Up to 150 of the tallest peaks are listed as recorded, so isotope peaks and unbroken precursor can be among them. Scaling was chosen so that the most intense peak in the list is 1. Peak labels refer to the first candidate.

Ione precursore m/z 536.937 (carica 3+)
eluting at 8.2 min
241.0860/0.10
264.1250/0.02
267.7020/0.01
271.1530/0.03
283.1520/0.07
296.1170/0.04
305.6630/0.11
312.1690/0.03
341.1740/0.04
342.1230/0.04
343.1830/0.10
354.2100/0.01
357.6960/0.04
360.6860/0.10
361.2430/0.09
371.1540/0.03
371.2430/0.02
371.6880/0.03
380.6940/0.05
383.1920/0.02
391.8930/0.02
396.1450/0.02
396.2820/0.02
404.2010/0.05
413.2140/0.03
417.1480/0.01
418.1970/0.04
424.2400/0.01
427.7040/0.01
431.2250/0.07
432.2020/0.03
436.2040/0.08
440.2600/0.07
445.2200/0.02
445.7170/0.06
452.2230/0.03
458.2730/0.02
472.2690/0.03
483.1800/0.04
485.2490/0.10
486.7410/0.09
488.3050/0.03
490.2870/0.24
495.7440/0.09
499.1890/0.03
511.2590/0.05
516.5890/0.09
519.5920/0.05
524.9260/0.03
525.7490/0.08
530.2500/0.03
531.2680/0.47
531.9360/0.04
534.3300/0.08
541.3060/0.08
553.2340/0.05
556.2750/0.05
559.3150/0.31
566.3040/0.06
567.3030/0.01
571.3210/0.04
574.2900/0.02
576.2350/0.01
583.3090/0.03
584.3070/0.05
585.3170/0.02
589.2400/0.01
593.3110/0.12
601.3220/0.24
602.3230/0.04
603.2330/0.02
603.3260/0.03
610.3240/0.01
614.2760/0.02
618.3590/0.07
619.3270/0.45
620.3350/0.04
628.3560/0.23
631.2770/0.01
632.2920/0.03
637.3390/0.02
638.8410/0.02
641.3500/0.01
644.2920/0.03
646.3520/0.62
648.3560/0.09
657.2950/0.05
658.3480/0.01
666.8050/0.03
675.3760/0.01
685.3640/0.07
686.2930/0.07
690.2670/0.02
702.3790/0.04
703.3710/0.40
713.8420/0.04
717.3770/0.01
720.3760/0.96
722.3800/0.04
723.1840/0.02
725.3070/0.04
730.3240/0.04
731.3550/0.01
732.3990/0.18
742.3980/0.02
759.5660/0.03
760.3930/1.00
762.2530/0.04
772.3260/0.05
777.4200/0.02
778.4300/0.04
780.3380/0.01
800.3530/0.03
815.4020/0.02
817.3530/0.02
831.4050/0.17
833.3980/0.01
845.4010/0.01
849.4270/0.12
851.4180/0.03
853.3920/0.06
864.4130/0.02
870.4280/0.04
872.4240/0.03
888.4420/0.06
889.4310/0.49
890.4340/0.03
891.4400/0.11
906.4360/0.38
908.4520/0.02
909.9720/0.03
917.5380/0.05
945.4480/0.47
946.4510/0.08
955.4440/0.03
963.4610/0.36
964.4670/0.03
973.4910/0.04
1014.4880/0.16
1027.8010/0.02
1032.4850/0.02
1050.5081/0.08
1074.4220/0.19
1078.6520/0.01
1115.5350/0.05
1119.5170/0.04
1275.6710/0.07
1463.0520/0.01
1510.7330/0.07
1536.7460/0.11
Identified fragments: 271.15 b5-H2O^2 | 343.18 b7-H2O^2 | 354.21 b3-NH3 | 360.69 y6^2 | 361.24 y3 | 371.24 b3 | 371.69 b8-H2O^2 | 380.69 b8^2 | 440.26 b4-H2O | 445.22 b9^2 | 458.27 b4 | 472.27 y4-H2O | 486.74 b10-H2O^2 | 490.29 y4 | 495.74 b10^2 | 525.75 y10^2 | 531.27 parent-NH3^3 | 541.31 b5-H2O | 559.32 b5 | 601.32 y5-H2O | 602.32 y5-H2O M+1 | 603.33 y5-H2O M+2 | 618.36 a6 | 619.33 y5 | 620.34 y5 M+1 | 646.35 b6 | 666.81 b13-NH3^2 | 675.38 a7 | 685.36 b7-H2O | 703.37 b7 | 720.38 y6 | 732.40 a8 | 760.39 b8 | 831.41 y7-H2O | 849.43 y7 | 888.44 y8-H2O | 889.43 b9 | 890.43 b9 M+1 | 906.44 y8 | 945.45 y9-H2O | 946.45 y9-H2O M+1 | 963.46 y9 | 964.47 y9 M+1 | 1032.49 y10-H2O | 1050.51 y10 | 1119.52 b11
Candidate: TRISTSGGETEETLK (prob. 99%)
Chemical formula: C65H113N19O28
Theoretical neutral mass: 1607.8002 Da
Share of listed intensity explained: 66%
Cleavages seen: 10 of 14
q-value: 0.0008
Residues whose order the peaks leave open: T1-I3, T13-K15

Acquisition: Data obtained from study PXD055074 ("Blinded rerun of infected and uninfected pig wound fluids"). The specimen is from Sus scrofa domesticus. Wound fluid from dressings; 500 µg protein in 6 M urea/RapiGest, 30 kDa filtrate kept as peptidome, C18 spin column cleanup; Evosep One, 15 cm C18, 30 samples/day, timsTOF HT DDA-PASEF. Experimental condition: material: wound fluid from dressing; time: 24 hours post infection (day 1); extract: endogenous peptides (30 kDa filtrate). The peptides come from proteins digested with trypsin. Acquisition instrument: timsTOF HT.